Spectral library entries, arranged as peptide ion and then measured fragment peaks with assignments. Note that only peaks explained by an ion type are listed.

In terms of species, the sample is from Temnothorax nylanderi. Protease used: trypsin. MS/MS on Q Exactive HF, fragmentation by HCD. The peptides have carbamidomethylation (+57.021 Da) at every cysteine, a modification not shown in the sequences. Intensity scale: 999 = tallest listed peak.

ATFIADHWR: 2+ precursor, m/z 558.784
mz 120.081 intens 999 (imm(F))
mz 145.098 intens 174 (a(2)+)
mz 155.082 intens 68 (b(2)-H2O+)
mz 173.092 intens 153 (b(2)+)
mz 175.119 intens 185 (y(1)+)
mz 221.128 intens 114 (internal-TF-CO)
mz 233.165 intens 224 (internal-FI-CO)
mz 249.124 intens 86 (internal-TF)
mz 261.161 intens 42 (internal-FI)
mz 302.151 intens 393 (b(3)-H2O+)
mz 320.161 intens 53 (b(3)+)
mz 324.130 intens 29 (internal-ADH)
mz 332.200 intens 23 (internal-FIA)
mz 342.662 intens 74 (y(5)++)
mz 361.199 intens 109 (y(2)+)
mz 362.207 intens 24 (internal-TFI)
mz 399.207 intens 126 (y(6)++)
mz 472.741 intens 84 (y(7)++)
mz 481.230 intens 38 (y(3)-NH3+)
mz 486.267 intens 73 (b(5)-H2O+)
mz 498.258 intens 489 (y(3)+)
mz 523.262 intens 48 (y(8)++)
mz 596.261 intens 30 (y(4)-NH3+)
mz 613.285 intens 220 (y(4)+)
mz 666.316 intens 37 (y(5)-H2O+)
mz 667.299 intens 54 (y(5)-NH3+)
mz 684.323 intens 842 (y(5)+)
mz 779.389 intens 22 (y(6)-H2O+)
mz 780.382 intens 36 (y(6)-NH3+)
mz 797.406 intens 430 (y(6)+)
mz 927.445 intens 22 (y(7)-NH3+)
mz 944.475 intens 327 (y(7)+)
mz 1045.522 intens 28 (y(8)+)
Confidence: very high, 99%